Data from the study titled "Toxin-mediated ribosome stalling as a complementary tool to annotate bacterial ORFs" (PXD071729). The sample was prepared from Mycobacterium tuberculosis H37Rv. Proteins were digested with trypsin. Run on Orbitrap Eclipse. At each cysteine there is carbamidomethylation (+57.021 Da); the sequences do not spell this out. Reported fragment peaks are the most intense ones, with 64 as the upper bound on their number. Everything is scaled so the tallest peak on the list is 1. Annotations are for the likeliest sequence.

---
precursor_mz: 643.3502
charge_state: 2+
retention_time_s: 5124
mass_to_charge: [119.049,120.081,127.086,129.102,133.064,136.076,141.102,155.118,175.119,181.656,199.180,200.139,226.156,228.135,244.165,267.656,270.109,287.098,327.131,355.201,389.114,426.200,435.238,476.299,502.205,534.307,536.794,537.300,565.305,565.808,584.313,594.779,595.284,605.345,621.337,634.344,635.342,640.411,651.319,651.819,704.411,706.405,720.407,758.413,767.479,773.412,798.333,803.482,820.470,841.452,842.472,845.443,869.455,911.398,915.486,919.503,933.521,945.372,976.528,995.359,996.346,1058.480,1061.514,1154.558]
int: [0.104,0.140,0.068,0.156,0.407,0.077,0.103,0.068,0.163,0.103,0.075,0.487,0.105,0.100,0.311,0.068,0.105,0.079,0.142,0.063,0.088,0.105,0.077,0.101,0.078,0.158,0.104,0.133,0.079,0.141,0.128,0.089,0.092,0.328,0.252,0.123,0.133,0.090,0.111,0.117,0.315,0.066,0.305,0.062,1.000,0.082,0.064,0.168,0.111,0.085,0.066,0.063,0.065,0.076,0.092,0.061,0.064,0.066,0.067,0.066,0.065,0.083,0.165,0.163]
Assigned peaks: y1 +R = 175.12, y3 +M(+15.99)L = 435.24, y5 +GI = 605.35, y6 +V = 704.41, y7 +V = 803.48, y10++ +PGD = 536.79, y11++ +G = 565.31, y6-CH4SO = 640.41, a2 = 129.10, parent-H2O++ = 634.34, y10++ 13C = 537.30
Proposed sequence: GVGPGDVVGIM(+15.99)LR
Confidence in the match: 99%
Alternatives: -
Mods: oxidation on M11
Elemental formula: C55H96N16O17S
Calculated mass: 1284.6860 Da
Share of listed intensity explained: 20%
Source protein: Medium/long-chain-fatty-acid--CoA ligase FadD6 (fadD6, O05307)
Protein's organism: Mycobacterium tuberculosis
Precursor neutral mass: 1284.686 Da
Order taken from the database: G1-V2, P4-D6, G9-I10, M11-L12